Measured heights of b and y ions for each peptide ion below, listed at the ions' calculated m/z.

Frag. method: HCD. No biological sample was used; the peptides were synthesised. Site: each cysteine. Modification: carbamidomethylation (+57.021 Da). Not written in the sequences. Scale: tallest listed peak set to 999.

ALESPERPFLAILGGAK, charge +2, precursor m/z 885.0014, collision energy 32
- 332.193 <999> y4
- 445.277 <733> y5
- 445.279 <733> y9++
- 147.113 <628> y1
- 728.420 <586> y14++
- 1324.726 <573> b12
- 1211.642 <501> b11
- 185.128 <486> b2
- 275.171 <410> y3
- 218.150 <324> y2
- 606.325 <321> b11++
- 1437.810 <232> b13
- 1494.832 <230> b14
- 1140.605 <216> b10
- 314.171 <190> b3
- 570.806 <188> b10++
- 1622.890 <174> b16
- 986.603 <165> y10
- 558.361 <153> y6
- 629.398 <140> y7
- 1551.853 <136> b15

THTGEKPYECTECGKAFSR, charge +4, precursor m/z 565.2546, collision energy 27
- 673.968 <999> y17+++
- 239.114 <385> b2
- 802.845 <234> y13++
- 640.286 <187> y16+++
- 535.566 <161> y13+++
- 480.257 <104> y4
- 672.787 <88> y11++
- 608.266 <83> y10++
- 413.205 <82> y7++
- 754.319 <62> y12++
- 578.264 <46> y14+++
- 340.162 <45> b3
- 665.373 <41> y6
- 654.321 <37> b6
- 409.219 <33> y3
- 526.226 <33> b5
- 825.404 <32> y7
- 528.251 <31> y9++
- 717.304 <30> b12++
- 333.190 <23> y6++
- 652.782 <15> b11++
- 457.722 <14> b8++
- 621.278 <13> y15+++
- 262.151 <13> y2
- 866.893 <13> y14++
- 376.190 <12> b7++
- 719.654 <12> y18+++
- 825.830 <11> b14++
- 522.243 <9> b9++
- 175.119 <9> y1
- 304.679 <8> y5++
- 954.446 <8> y8
- 608.352 <7> y5
- 617.266 <7> b16+++
- 602.259 <7> b10++
- 477.727 <6> y8++
- 1055.494 <6> y9
- 959.925 <6> y16++
- 1215.525 <5> y10

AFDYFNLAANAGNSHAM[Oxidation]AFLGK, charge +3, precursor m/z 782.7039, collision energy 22
- 738.357 <999> y15++
- 851.920 <650> y17++
- 925.454 <614> y18++
- 702.838 <484> y14++
- 334.140 <474> b3
- 1064.500 <469> y20++
- 794.899 <337> y16++
- 219.113 <295> b2
- 1006.986 <233> y19++
- 497.203 <210> b4
- 667.320 <194> y13++
- 644.271 <145> b5
- 871.398 <130> b7
- 574.779 <71> y11++
- 610.298 <61> y12++
- 758.314 <58> b6
- 942.436 <49> b8
- 204.134 <39> y2
- 317.218 <25> y3
- 546.269 <24> y10++
- 1013.473 <18> b9
- 1148.552 <16> y11
- 464.287 <13> y4
- 1333.632 <11> y13
- 682.359 <10> y6
- 890.455 <10> y8
- 489.247 <9> y9++
- 535.324 <9> y5
- 445.731 <9> y8++
- 147.113 <8> y1
- 1219.589 <8> y12
- 1015.447 <7> b19++
- 977.487 <7> y9
- 1198.553 <7> b11
- 1404.669 <6> y14
- 1475.706 <5> y15
- 1091.530 <4> y10
- 1127.516 <4> b10
- 1138.034 <4> y21++

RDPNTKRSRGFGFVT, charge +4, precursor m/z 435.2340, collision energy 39
- 272.135 <999> b2
- 120.066 <919> y1
- 458.245 <545> b12+++
- 507.267 <176> b13+++
- 686.863 <105> b12++
- 483.231 <80> b4
- 478.257 <45> b8++
- 439.237 <41> b11+++
- 390.215 <37> b10+++
- 369.188 <35> b3
- 760.397 <32> b13++
- 371.207 <29> b9+++
- 434.741 <27> b7++
- 584.279 <22> b5
- 219.134 <16> y2
- 423.224 <13> y4
- 712.374 <12> b6
- 658.353 <11> b11++
- 584.818 <7> b10++
- 419.235 <6> y11+++
- 577.825 <5> y10++
- 242.119 <5> b4++

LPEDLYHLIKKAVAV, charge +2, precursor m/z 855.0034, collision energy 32
- 760.945 <999> b13++
- 455.214 <678> b4
- 711.411 <662> b12++
- 796.464 <573> b14++
- 981.504 <517> b8
- 868.420 <487> b7
- 1094.588 <440> b9
- 798.461 <421> y14++
- 211.144 <412> b2
- 615.419 <327> y6
- 487.324 <292> y5
- 675.893 <277> b11++
- 189.123 <273> y2
- 978.646 <252> y9
- 568.298 <244> b5
- 728.503 <201> y7
- 1141.709 <195> y10
- 340.187 <147> b3
- 841.587 <140> y8
- 1222.683 <122> b10
- 731.361 <92> b6
- 1421.815 <80> b12
- 1369.820 <73> y12
- 288.192 <61> y3
- 118.086 <39> y1

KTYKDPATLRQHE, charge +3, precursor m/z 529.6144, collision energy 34
- 476.254 <999> y8++
- 729.870 <437> y12++
- 951.501 <401> y8
- 679.347 <359> y11++
- 597.815 <262> y10++
- 148.060 <250> y1
- 636.335 <193> b5
- 783.411 <192> y6
- 533.767 <128> y9++
- 402.716 <113> b7++
- 720.391 <110> b12++
- 1066.528 <110> y9
- 682.363 <110> y5
- 569.279 <96> y4
- 285.119 <89> y2
- 651.862 <84> b11++
- 854.448 <74> y7
- 230.150 <70> b2
- 393.213 <60> b3
- 392.209 <51> y6++
- 453.240 <39> b8++
- 521.308 <34> b4
- 427.728 <29> y7++
- 587.833 <29> b10++
- 318.671 <26> b5++
- 367.198 <15> b6++
- 341.685 <14> y5++
- 413.178 <13> y3

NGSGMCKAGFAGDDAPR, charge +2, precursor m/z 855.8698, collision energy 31
- 976.448 <999> y10
- 343.209 <986> y3
- 905.411 <948> y9
- 458.236 <534> y4
- 848.390 <353> y8
- 701.321 <351> y7
- 1104.543 <339> y11
- 1264.574 <286> y12
- 630.284 <270> y6
- 806.328 <226> b8
- 798.848 <204> y16++
- 272.172 <188> y2
- 726.822 <138> y14++
- 175.119 <136> y1
- 770.338 <131> y15++
- 632.791 <114> y12++
- 172.072 <110> b2
- 316.125 <102> b4
- 1368.531 <92> b14
- 735.291 <90> b7
- 447.166 <78> b5
- 698.311 <73> y13++
- 552.775 <65> y11++
- 1452.636 <64> y14
- 1253.504 <61> b13
- 259.104 <57> b3
- 607.196 <55> b6
- 1010.418 <51> b10
- 863.350 <50> b9
- 573.263 <31> y5
- 1395.614 <29> y13
- 1081.455 <28> b11
- 1439.568 <20> b15

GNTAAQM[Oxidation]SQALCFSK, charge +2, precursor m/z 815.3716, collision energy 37
- 541.244 <999> y4
- 654.328 <571> y5
- 725.365 <540> y6
- 234.145 <522> y2
- 381.213 <500> y3
- 273.119 <486> b3
- 940.456 <479> y8
- 172.072 <351> b2
- 147.113 <239> y1
- 1087.491 <187> y9
- 853.424 <138> y7
- 1215.550 <127> y10
- 344.156 <111> b4
- 1286.587 <96> y11
- 415.194 <62> b5

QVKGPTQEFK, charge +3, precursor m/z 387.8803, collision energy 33
- 147.113 <999> y1
- 294.181 <677> y2
- 806.404 <249> y7
- 652.330 <206> y5
- 423.224 <203> y3
- 551.282 <196> y4
- 749.383 <77> y6
- 467.753 <66> y8++
- 508.264 <58> b9++
- 413.251 <53> b4
- 356.229 <48> b3
- 611.351 <44> b6

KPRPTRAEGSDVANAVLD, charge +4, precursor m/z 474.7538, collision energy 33
- 740.387 <999> b14++
- 683.365 <732> b13++
- 598.313 <573> b11++
- 647.847 <483> b12++
- 775.905 <480> b15++
- 134.045 <348> y1
- 247.129 <335> y2
- 517.606 <123> b15+++
- 432.234 <111> b12+++
- 399.211 <62> b11+++
- 226.155 <56> b2
- 825.440 <55> b16++
- 588.323 <44> b17+++
- 540.799 <40> b10++
- 493.927 <33> b14+++
- 417.234 <29> y4
- 468.772 <23> b8++
- 455.913 <21> b13+++
- 128.090 <12> b3+++

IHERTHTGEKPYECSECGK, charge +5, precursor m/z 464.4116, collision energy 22
- 364.165 <999> y3
- 493.208 <313> y4
- 526.927 <259> b13+++
- 204.134 <161> y2
- 609.281 <140> b15+++
- 387.704 <65> b6++
- 182.586 <58> y3++
- 147.113 <52> y1
- 646.953 <51> y16+++
- 531.260 <49> b9++
- 251.150 <45> b2
- 652.295 <44> b16+++
- 290.623 <37> y5++
- 483.913 <34> b12+++
- 370.639 <30> y6++
- 740.270 <26> y6
- 438.228 <24> b7++
- 380.193 <11> b3
- 397.207 <10> b10+++
- 466.738 <10> b8++
- 247.107 <8> y4++

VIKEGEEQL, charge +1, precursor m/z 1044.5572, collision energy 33
- 832.405 <999> y7
- 470.297 <587> b4
- 656.361 <362> b6
- 913.463 <331> b8
- 260.160 <228> y2
- 785.404 <227> b7
- 527.319 <179> b5

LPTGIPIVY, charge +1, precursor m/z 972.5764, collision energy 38
- 211.144 <999> b2
- 369.213 <973> b4
- 281.150 <225> y2
- 482.297 <103> b5
- 491.286 <102> y4
- 182.081 <65> y1
- 312.192 <58> b3
- 579.350 <46> b6
- 394.234 <9> y3
- 692.434 <7> b7
- 604.370 <2> y5